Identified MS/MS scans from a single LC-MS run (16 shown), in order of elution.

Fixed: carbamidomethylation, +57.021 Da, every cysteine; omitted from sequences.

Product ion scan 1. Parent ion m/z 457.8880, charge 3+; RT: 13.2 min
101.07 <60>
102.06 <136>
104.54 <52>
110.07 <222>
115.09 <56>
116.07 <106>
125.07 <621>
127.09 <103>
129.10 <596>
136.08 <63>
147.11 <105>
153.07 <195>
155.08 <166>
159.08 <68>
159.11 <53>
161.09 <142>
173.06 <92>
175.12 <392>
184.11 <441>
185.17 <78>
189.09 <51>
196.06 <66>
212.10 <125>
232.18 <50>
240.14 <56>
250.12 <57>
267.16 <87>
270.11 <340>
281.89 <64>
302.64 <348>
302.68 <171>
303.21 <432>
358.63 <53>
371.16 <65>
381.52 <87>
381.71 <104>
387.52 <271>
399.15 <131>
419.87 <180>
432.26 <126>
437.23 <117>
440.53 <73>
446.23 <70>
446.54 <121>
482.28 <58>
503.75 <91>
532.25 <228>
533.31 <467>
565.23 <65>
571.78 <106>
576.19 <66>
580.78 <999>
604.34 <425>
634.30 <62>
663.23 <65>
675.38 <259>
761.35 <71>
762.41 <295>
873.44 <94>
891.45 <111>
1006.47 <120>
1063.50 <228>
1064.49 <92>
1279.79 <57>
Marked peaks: 102.06 imm E | 127.09 internal PG-CO | 155.08 internal PG | 159.08 internal SA | 173.06 internal GD | 175.12 y1 | 184.11 a2 | 212.10 b2 | 267.16 y4^2+ | 270.11 internal PGD | 302.68 y5^2+ | 303.21 y2 | 381.71 y7^2+ | 387.52 y11^3+ | 399.15 internal PGDE | 419.87 y12^3+ | 432.26 y3 | 437.23 y8-H2O^2+ | 446.23 y8^2+ | 503.75 y9^2+ | 532.25 y10^2+ | 533.31 y4 | 571.78 y11-H2O^2+ | 580.78 y11^2+ | 604.34 y5 | 675.38 y6 | 762.41 y7 | 873.44 y8-H2O | 891.45 y8 | 1006.47 y9 | 1063.50 y10
Assignment: NPPGDESAATEKR (99%)
Molecular formula: C55H90N18O23 | Matched intensity: 64% | Order not shown by the fragments: none

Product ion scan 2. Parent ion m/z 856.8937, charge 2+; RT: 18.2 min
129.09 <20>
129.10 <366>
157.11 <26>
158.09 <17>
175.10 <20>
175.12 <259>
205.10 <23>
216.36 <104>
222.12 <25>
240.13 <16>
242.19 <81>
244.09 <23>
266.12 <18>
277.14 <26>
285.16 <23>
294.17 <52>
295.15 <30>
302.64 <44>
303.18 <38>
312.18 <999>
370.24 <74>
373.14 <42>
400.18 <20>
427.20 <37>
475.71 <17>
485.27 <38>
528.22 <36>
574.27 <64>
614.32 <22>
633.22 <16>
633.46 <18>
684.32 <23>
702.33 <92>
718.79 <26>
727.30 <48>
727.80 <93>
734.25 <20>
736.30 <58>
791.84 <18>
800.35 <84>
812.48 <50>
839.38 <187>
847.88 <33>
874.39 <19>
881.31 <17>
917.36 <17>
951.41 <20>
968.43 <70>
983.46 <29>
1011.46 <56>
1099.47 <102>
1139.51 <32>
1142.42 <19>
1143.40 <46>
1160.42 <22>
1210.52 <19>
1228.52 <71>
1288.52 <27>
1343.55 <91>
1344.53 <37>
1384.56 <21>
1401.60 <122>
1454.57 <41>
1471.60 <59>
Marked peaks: 157.11 y1-H2O | 158.09 y1-NH3 | 175.12 y1 | 242.19 b2 | 244.09 internal QD | 266.12 internal HQ | 294.17 y2-H2O | 295.15 y2-NH3 | 312.18 y2 | 370.24 b3 | 373.14 internal QDE | 427.20 y3 | 475.71 y7-H2O^2+ | 485.27 b4 | 528.22 internal HQFD | 574.27 y4 | 614.32 b5 | 684.32 y5-H2O | 702.33 y5 | 727.30 y11-H2O^2+ | 727.80 y11-NH3^2+ | 736.30 y11^2+ | 791.84 y12-NH3^2+ | 800.35 y12^2+ | 839.38 y6 | 847.88 parent-H2O^2+ | 874.39 b7 | 951.41 y7-NH3 | 968.43 y7 | 983.46 a8 | 1011.46 b8 | 1099.47 y8 | 1139.51 b9 | 1210.52 y9-H2O | 1228.52 y9 | 1343.55 y10 | 1384.56 b11-NH3 | 1401.60 b11 | 1454.57 y11-NH3 | 1471.60 y11
Assignment: LKQDEMEHQFDHR (99%)
Molecular formula: C72H109N23O24S | Matched intensity: 76% | Order not shown by the fragments: none

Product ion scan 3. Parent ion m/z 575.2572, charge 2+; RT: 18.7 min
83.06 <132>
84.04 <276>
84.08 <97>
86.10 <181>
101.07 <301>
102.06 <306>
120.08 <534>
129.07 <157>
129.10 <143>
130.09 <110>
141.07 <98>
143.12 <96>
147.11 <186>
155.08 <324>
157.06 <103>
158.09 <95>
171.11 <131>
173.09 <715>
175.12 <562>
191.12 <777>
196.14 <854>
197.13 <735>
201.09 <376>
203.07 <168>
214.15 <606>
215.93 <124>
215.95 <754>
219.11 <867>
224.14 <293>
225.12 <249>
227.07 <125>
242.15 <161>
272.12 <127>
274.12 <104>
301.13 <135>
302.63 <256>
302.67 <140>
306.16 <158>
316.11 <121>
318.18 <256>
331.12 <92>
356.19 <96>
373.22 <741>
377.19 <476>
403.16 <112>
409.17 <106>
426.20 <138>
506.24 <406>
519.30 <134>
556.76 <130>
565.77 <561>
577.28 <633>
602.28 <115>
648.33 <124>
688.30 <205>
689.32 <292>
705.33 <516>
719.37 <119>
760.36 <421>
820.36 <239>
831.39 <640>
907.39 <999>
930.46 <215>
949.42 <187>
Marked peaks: 84.04 imm E-H2O | 84.08 imm K-NH3 | 102.06 imm E | 129.10 y1-H2O | 130.09 y1-NH3 | 147.11 y1 | 173.09 a2 | 201.09 b2 | 316.11 b3 | 519.30 y5 | 648.33 y6 | 719.37 y7 | 949.42 y9
Assignment: AEDDAEAMAVK (90%)
Molecular formula: C46H76N12O20S | Matched intensity: 15% | Order not shown by the fragments: A1-E2, A7-V10
Probably co-isolated: AFVAASNDPTR [z=2] - 175.12 y1 | 219.11 b2 | 318.18 b3 | 373.22 y3 | 602.28 y5 | 689.32 y6 | 760.36 y7 | 831.39 y8 | 930.46 y9

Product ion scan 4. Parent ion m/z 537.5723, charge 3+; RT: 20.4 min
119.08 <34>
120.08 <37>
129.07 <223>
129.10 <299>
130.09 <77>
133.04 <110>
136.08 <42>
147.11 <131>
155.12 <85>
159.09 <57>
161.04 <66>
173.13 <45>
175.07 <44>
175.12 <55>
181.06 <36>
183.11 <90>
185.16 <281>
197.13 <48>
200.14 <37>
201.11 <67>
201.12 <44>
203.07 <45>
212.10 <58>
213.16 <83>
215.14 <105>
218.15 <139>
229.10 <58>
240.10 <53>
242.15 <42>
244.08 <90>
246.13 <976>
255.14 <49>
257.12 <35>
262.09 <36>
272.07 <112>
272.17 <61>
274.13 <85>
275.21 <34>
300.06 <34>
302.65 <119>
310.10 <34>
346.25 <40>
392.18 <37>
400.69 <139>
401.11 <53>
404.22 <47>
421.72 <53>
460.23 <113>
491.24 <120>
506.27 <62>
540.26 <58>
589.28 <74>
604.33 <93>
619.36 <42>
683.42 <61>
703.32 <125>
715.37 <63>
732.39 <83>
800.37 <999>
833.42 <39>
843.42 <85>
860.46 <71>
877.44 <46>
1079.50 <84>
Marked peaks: 129.10 y1-H2O | 130.09 y1-NH3 | 133.04 imm C(cam) | 147.11 y1 | 262.09 a2 | 272.07 b2-H2O | 275.21 y2 | 346.25 y3 | 401.11 b3-H2O | 506.27 y4 | 540.26 y9^2+ | 619.36 y5 | 877.44 y7 | 1079.50 y9
Assignment: ECEISDEELCAKK (90%)
Molecular formula: C64H107N17O27S2 | Matched intensity: 18% | Order not shown by the fragments: E1-I4, S5-D6
Probably co-isolated: VLQQLSADAK [z=2] - 213.16 b2 | 218.15 y2 | 404.22 y4 | 491.24 y5 | 604.33 y6 | 732.39 y7

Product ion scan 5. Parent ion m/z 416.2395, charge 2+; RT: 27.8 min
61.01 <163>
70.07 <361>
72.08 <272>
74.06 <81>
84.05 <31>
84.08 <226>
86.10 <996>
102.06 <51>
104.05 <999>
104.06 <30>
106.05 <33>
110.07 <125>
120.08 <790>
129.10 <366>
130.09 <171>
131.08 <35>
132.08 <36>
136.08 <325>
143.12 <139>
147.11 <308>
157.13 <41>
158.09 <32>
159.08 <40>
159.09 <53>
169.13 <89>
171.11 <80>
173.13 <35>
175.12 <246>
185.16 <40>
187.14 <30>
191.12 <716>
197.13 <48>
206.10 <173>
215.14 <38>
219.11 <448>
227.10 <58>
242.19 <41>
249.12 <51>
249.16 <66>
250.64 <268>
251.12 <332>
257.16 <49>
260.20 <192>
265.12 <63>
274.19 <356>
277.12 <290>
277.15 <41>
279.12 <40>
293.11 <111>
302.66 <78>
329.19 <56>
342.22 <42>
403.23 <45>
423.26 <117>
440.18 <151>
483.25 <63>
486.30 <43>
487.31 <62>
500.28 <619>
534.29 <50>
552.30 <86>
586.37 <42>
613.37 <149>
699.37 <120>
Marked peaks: 70.07 imm P | 72.08 imm V | 84.05 imm E-H2O | 86.10 imm L/I | 102.06 imm E | 120.08 imm F | 158.09 y1-NH3 | 175.12 y1 | 191.12 a2 | 219.11 b2 | 227.10 internal PE | 250.64 y4^2+ | 257.16 y2-NH3 | 274.19 y2 | 403.23 y3 | 483.25 y4-NH3 | 500.28 y4 | 613.37 y5
Assignment: AFLPEVR (99%)
Molecular formula: C39H62N10O10 | Matched intensity: 49% | Order not shown by the fragments: A1-F2

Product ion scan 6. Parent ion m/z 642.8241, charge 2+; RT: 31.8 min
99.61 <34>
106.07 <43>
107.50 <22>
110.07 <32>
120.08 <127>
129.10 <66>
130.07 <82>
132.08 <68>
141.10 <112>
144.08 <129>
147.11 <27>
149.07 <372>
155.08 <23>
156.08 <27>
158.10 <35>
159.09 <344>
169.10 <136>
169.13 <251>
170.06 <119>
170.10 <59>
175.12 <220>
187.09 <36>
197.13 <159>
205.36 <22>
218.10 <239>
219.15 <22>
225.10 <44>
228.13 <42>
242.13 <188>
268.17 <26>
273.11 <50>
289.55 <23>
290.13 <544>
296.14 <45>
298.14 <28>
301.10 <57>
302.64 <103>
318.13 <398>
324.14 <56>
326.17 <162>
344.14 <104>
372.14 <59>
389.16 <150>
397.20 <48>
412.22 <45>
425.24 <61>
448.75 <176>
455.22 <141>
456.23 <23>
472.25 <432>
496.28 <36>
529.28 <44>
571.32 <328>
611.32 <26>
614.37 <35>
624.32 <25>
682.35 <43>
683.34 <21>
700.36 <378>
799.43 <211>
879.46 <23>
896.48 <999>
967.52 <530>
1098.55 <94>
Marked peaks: 141.10 internal AP-CO | 159.09 imm W | 169.10 internal AP | 169.13 internal PV-CO | 175.12 y1 | 197.13 internal PV | 290.13 a2 | 298.14 internal PAE | 318.13 b2 | 326.17 internal PVE | 389.16 b3 | 397.20 internal APVE | 425.24 internal PVEV | 448.75 y8^2+ | 455.22 y4-NH3 | 472.25 y4 | 571.32 y5 | 682.35 y6-H2O | 683.34 y6-NH3 | 700.36 y6 | 799.43 y7 | 879.46 y8-NH3 | 896.48 y8 | 967.52 y9
Assignment: WMAPVEVPAER (99%)
Molecular formula: C58H89N15O16S | Matched intensity: 69% | Order not shown by the fragments: W1-M2, P8-E10

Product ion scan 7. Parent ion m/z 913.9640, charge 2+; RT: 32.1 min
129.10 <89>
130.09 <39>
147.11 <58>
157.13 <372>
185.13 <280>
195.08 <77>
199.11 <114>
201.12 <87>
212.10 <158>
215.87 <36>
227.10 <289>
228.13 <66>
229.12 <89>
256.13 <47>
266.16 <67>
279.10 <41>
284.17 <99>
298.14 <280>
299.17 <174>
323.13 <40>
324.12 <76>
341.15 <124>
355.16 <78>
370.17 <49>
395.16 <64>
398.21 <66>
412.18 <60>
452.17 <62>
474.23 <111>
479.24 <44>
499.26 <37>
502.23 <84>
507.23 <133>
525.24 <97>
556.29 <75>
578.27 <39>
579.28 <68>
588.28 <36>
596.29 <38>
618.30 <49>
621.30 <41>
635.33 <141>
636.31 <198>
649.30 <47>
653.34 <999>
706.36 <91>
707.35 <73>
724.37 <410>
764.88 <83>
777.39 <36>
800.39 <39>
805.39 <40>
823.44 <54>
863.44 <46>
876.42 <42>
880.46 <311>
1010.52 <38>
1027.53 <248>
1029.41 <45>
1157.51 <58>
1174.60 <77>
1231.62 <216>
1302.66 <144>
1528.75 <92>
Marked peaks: 129.10 y1-H2O | 130.09 y1-NH3 | 147.11 y1 | 157.13 a2 | 185.13 b2 | 199.11 internal PE-CO | 212.10 internal NP | 227.10 internal PE | 228.13 internal IN | 256.13 internal PGT | 266.16 y2-H2O | 284.17 y2 | 298.14 internal PEA | 299.17 b3 | 323.13 internal NPE-H2O | 341.15 internal NPE | 355.16 internal PEAG | 370.17 internal PGTN | 398.21 y3 | 412.18 internal NPEA | 499.26 y4 | 502.23 internal PEAGF | 507.23 internal PGTNH | 556.29 y5 | 579.28 b6-NH3 | 649.30 internal PEAGFF | 706.36 y7-H2O | 707.35 y7-NH3 | 724.37 y7 | 764.88 y15^2+ | 800.39 b8 | 823.44 y8 | 863.44 y9-NH3 | 880.46 y9 | 1010.52 y10-NH3 | 1027.53 y10 | 1174.60 b12 | 1231.62 y12 | 1302.66 y13 | 1528.75 y15
Assignment: AINPEAGFFGVAPGTNHK (99%)
Molecular formula: C83H123N23O24 | Matched intensity: 66% | Order not shown by the fragments: A1-I2, P4-E5, G7-F8

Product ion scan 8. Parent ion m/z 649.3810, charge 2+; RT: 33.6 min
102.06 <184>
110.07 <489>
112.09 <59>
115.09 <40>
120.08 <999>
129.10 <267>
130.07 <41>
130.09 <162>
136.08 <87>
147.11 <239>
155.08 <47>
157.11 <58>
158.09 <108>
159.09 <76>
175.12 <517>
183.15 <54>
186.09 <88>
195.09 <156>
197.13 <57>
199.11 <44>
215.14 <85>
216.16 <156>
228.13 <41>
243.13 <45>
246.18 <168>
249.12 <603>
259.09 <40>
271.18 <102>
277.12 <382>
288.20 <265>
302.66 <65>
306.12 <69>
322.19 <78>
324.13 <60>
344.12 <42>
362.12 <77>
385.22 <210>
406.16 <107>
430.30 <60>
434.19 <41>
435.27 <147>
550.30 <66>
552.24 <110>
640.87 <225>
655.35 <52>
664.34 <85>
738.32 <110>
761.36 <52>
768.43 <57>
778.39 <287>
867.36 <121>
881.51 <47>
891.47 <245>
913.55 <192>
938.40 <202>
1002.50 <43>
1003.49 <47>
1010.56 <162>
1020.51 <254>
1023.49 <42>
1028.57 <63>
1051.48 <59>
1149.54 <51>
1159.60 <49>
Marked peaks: 102.06 imm E | 112.09 imm R-NH3 | 157.11 y1-H2O | 158.09 y1-NH3 | 175.12 y1 | 271.18 y2-NH3 | 288.20 y2 | 385.22 b3 | 640.87 parent-NH3^2+ | 655.35 b6 | 768.43 b7 | 881.51 b8 | 913.55 y8 | 1010.56 b9 | 1028.57 y9
Assignment: RIDGVNILELR (99%)
Molecular formula: C56H100N18O17 | Matched intensity: 25% | Order not shown by the fragments: R1-I2, G4-N6

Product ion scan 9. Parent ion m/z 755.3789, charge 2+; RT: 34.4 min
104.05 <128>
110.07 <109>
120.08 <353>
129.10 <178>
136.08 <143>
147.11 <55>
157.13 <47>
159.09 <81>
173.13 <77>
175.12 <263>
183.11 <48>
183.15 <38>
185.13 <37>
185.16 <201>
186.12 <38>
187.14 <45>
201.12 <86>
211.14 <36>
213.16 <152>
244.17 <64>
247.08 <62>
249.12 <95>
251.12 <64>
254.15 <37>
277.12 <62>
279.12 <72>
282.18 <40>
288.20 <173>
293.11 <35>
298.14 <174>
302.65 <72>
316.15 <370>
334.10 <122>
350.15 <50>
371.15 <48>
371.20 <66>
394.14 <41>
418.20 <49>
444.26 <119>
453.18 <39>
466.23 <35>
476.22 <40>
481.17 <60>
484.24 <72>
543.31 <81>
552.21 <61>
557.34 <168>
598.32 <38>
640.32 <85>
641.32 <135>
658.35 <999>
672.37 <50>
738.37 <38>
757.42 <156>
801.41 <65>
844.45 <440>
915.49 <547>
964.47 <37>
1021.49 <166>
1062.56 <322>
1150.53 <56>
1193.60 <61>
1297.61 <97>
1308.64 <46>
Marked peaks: 120.08 imm F | 136.08 imm Y | 175.12 y1 | 185.16 a2 | 213.16 b2 | 444.26 y4 | 557.34 y5 | 672.37 y6 | 801.41 y7 | 964.47 y8 | 1021.49 y9 | 1150.53 y10 | 1297.61 y11
Assignment: IVFEGYEDLPTAR (90%)
Molecular formula: C69H104N16O22 | Matched intensity: 24% | Order not shown by the fragments: I1-V2, P10-A12
Probably co-isolated: ISDMFASVPGSEIR [z=2] - 201.12 b2 | 288.20 y2 | 316.15 b3 | 658.35 y6 | 757.42 y7 | 844.45 y8 | 915.49 y9 | 1062.56 y10 | 1193.60 y11

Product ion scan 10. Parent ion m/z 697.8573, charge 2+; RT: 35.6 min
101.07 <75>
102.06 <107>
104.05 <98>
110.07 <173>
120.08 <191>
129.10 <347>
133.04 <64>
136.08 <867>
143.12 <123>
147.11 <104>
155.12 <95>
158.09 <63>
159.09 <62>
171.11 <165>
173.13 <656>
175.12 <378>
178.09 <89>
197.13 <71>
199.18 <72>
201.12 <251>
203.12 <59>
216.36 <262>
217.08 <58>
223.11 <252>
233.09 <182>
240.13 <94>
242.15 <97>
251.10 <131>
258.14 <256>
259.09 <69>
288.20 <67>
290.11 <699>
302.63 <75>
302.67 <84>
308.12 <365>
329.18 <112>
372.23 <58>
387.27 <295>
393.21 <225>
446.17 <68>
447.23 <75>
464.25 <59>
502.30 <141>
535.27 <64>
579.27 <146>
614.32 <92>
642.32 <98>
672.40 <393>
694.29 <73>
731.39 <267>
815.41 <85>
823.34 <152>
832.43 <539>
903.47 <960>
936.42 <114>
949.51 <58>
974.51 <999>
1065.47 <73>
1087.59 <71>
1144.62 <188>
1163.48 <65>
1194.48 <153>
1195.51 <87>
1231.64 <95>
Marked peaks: 133.04 imm C(cam) | 136.08 imm Y | 143.12 internal GL-CO | 158.09 y1-NH3 | 171.11 internal GL | 175.12 y1 | 223.11 a2 | 233.09 b2-H2O | 240.13 internal SGL-H2O | 242.15 internal GLA | 251.10 b2 | 258.14 internal SGL | 288.20 y2 | 290.11 b3-H2O | 308.12 b3 | 329.18 internal SGLA | 387.27 y3 | 446.17 internal CGLD | 502.30 y4 | 672.40 y6 | 815.41 y7-NH3 | 832.43 y7 | 903.47 y8 | 974.51 y9 | 1087.59 y10 | 1144.62 y11 | 1231.64 y12
Assignment: YSGLAACGLDVLR (99%)
Molecular formula: C60H99N17O19S | Matched intensity: 61% | Order not shown by the fragments: G8-L9

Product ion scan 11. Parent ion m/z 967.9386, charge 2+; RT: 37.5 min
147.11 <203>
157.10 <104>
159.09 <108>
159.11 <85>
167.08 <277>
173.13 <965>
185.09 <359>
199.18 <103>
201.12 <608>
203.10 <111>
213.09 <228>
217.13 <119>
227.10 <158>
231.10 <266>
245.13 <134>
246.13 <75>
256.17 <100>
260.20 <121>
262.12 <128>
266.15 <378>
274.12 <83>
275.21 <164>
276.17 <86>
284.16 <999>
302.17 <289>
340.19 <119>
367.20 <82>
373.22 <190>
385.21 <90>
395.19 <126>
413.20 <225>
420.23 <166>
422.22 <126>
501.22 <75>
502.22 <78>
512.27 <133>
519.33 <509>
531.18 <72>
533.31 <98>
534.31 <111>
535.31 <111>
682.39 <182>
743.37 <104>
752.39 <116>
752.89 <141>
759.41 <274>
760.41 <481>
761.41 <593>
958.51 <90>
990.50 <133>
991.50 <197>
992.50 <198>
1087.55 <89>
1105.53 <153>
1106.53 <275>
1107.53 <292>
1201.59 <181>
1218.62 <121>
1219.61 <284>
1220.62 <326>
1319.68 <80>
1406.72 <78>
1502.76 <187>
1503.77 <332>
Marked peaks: 147.11 y1 | 159.09 imm W | 275.21 y2 | 519.33 y4 | 531.18 b5-NH3 | 682.39 y5 | 958.51 y7 | 1087.55 y8 | 1201.59 y9
Assignment: GDFNNWNEFEYPFKK (90%)
Molecular formula: C92H119N21O26 | Matched intensity: 12% | Order not shown by the fragments: G1-W6, F9-E10, P12-F13

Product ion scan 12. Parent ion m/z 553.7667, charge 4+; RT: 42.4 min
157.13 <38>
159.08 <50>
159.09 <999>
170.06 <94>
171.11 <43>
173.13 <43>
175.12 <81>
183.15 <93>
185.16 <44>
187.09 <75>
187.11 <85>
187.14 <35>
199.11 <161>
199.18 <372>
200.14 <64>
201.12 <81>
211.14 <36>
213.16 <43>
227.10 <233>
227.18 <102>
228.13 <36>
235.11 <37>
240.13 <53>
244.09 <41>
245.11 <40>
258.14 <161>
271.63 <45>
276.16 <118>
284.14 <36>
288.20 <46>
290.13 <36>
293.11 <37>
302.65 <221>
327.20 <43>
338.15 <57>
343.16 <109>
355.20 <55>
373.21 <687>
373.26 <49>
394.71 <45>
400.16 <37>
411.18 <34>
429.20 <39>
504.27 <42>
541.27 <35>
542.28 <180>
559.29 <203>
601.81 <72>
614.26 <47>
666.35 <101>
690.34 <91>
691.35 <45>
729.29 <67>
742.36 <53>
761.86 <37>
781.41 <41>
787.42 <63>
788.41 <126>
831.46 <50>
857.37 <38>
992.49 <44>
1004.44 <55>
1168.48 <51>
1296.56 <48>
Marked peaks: 159.09 imm W | 187.11 y3^2+ | 199.11 internal PE-CO | 199.18 a2 | 227.10 internal PE | 227.18 b2 | 258.14 y2-H2O | 271.63 y4-NH3^2+ | 276.16 y2 | 284.14 internal WP | 293.11 internal YE | 355.20 y3-H2O | 373.21 y3 | 400.16 internal FHD | 542.28 b9^2+ | 559.29 y4 | 614.26 y9-NH3^2+ | 761.86 b12^2+ | 831.46 b7
Assignment: ILKDDVFHDFYEMWPEK (90%)
Molecular formula: C105H146N22O29S | Matched intensity: 58% | Order not shown by the fragments: K3-F7, H8-D9, F10-E12, E16-K17

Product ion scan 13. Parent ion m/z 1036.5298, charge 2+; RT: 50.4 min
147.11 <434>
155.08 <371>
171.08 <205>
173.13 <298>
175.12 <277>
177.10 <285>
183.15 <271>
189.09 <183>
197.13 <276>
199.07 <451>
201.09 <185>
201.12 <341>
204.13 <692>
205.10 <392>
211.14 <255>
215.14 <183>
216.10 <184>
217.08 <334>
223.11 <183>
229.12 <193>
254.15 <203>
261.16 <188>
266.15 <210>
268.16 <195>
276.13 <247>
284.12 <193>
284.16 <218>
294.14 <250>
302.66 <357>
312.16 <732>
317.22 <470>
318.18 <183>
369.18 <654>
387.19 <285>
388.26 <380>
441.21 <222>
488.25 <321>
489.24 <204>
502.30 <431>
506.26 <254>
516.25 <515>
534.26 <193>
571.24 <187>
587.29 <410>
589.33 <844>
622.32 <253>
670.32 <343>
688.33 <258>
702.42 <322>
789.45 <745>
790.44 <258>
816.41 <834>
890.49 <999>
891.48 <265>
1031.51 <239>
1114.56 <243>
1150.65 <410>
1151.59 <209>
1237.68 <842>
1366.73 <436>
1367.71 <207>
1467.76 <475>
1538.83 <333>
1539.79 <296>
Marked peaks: 147.11 y1 | 173.13 internal SL-CO | 177.10 internal GF-CO | 189.09 a2 | 199.07 b2-H2O | 201.12 internal SL | 204.13 y2 | 205.10 internal GF | 217.08 b2 | 261.16 internal LF | 276.13 internal GFA | 312.16 b3-H2O | 317.22 y3 | 318.18 internal LGF | 369.18 b4-H2O | 388.26 y4 | 502.30 y5 | 506.26 a5 | 516.25 b5-H2O | 534.26 b5 | 587.29 b6-H2O | 589.33 y6 | 688.33 b7-H2O | 702.42 y7 | 789.45 y8 | 890.49 y9 | 1150.65 y11 | 1237.68 y12 | 1366.73 y13 | 1467.76 y14
Assignment: ESLGFATESLFTSLSNALGK (99%)
Molecular formula: C92H146N22O32 | Matched intensity: 60% | Order not shown by the fragments: E1-S2, L3-F5, L10-F11

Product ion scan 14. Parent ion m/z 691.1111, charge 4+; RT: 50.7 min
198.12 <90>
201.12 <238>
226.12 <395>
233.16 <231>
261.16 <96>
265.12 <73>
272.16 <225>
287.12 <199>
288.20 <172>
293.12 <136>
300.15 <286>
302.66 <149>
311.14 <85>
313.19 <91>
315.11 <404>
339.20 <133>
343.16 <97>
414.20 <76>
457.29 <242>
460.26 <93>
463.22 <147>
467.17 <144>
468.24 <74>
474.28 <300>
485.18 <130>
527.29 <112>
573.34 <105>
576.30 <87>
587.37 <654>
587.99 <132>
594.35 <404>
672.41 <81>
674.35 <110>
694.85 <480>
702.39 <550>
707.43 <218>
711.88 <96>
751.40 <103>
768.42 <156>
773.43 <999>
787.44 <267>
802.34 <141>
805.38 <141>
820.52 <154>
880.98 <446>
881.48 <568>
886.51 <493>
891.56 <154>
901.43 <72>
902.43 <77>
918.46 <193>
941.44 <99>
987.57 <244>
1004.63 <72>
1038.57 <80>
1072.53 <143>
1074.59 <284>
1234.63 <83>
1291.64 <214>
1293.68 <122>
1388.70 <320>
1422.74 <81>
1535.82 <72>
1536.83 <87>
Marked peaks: 201.12 internal TV | 272.16 a3 | 288.20 y2 | 300.15 b3 | 315.11 internal PGC | 339.20 internal ALPG | 343.16 internal IDN | 414.20 internal DNLA | 463.22 b4 | 474.28 y3 | 576.30 b5 | 587.37 y4 | 694.85 y12^2+ | 702.39 y5 | 751.40 y13^2+ | 773.43 y6 | 805.38 b7 | 886.51 y7 | 901.43 b8-NH3 | 902.43 b8-NH3 M+1 | 918.46 b8 | 987.57 y8 | 1072.53 b10-H2O | 1074.59 y9 | 1234.63 y10 | 1291.64 y11 | 1388.70 y12
Assignment: AVEYIDNLATVALPGCSTLADLWLR (99%)
Molecular formula: C124H197N31O38S | Matched intensity: 55% | Order not shown by the fragments: A1-E3, D6-N7, A9-A12, L24-R25
Probably co-isolated: FIGAALVDVIPQLECELALIHGRPK [z=4] - 261.16 b2 | 457.29 y4 | 460.26 b5 | 573.34 b6 | 594.35 y5 | 672.41 b7 | 707.43 y6 | 787.44 b8 | 891.56 y8

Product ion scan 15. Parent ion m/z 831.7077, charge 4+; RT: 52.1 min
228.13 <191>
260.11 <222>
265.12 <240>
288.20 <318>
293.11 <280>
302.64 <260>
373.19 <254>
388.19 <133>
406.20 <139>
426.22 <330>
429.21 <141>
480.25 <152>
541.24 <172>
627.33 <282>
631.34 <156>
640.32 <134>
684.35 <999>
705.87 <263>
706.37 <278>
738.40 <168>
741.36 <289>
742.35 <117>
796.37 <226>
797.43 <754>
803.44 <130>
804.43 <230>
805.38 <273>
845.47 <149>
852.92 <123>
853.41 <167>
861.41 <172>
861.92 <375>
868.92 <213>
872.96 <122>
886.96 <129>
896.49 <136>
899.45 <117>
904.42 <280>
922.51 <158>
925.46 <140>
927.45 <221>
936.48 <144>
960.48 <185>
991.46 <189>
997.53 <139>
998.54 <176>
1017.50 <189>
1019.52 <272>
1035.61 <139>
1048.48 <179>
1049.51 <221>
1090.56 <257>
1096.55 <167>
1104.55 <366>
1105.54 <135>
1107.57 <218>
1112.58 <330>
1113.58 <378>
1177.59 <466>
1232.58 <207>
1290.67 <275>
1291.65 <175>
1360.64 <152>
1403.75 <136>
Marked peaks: 426.22 y4 | 541.24 y5 | 640.32 y6 | 741.36 y7 | 803.44 y33^4+ | 868.92 y16^2+ | 904.42 y8 | 925.46 y17^2+ | 1017.50 y9 | 1035.61 b12 | 1104.55 y10 | 1232.58 y11 | 1360.64 y12
Assignment: LAPVGGSGLLGLVGLGLLGYGVQQSLYTVDGGHR (90%)
Molecular formula: C150H243N41O44 | Matched intensity: 19% | Order not shown by the fragments: A2-L12, V13-L17, G19-V22, G31-R34

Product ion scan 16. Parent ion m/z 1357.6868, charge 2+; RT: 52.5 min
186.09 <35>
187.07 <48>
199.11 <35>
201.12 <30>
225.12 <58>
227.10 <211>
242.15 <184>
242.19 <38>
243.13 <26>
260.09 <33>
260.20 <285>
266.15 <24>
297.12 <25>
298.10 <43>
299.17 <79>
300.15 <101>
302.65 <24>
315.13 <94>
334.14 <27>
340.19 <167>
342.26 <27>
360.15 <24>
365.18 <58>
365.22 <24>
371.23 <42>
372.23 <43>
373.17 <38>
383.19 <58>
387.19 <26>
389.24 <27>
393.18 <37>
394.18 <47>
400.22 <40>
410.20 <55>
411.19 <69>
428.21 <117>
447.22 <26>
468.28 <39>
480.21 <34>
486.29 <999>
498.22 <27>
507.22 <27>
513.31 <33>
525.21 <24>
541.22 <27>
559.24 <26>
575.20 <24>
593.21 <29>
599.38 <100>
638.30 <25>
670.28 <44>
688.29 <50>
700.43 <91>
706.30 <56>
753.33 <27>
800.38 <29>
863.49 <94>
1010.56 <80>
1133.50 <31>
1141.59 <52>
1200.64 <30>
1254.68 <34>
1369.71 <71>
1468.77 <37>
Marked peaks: 186.09 internal QG | 187.07 internal GE | 199.11 internal PE-CO | 201.12 internal LS | 225.12 b2-NH3 | 227.10 internal PE | 242.15 b2 | 242.19 y2-H2O | 260.09 internal SGD | 260.20 y2 | 297.12 internal QGE-H2O | 299.17 b3 | 300.15 internal GEL | 315.13 internal QGE | 334.14 internal FGE | 340.19 internal IPE | 371.23 y3-H2O | 373.17 internal LSGD | 387.19 internal GELS | 389.24 y3 | 400.22 a4 | 410.20 b4-H2O | 411.19 b4-NH3 | 428.21 b4 | 447.22 internal FGEL | 468.28 y4-H2O | 486.29 y4 | 599.38 y5 | 700.43 y6 | 800.38 b8 | 863.49 y7 | 1010.56 y8 | 1133.50 b11 | 1141.59 y9 | 1254.68 y10 | 1369.71 y11 | 1468.77 y12
Assignment: LQGELSGDFGELVDLMFYTIPELK (99%)
Molecular formula: C125H192N26O39S | Matched intensity: 79% | Order not shown by the fragments: L1-Q2, L5-D8, F9-E11, L23-K24

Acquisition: The sample is from Echinococcus multilocularis. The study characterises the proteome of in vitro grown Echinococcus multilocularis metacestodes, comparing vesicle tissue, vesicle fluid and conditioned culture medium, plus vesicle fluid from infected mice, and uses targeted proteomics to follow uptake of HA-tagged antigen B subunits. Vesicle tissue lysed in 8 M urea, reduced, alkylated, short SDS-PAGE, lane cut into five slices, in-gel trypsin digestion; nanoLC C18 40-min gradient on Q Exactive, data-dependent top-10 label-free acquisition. Sample details: material: metacestode vesicle tissue; method: nanoLC C18, Q Exactive, data-dependent label-free. The digestion used trypsin. The data were collected using HCD fragmentation.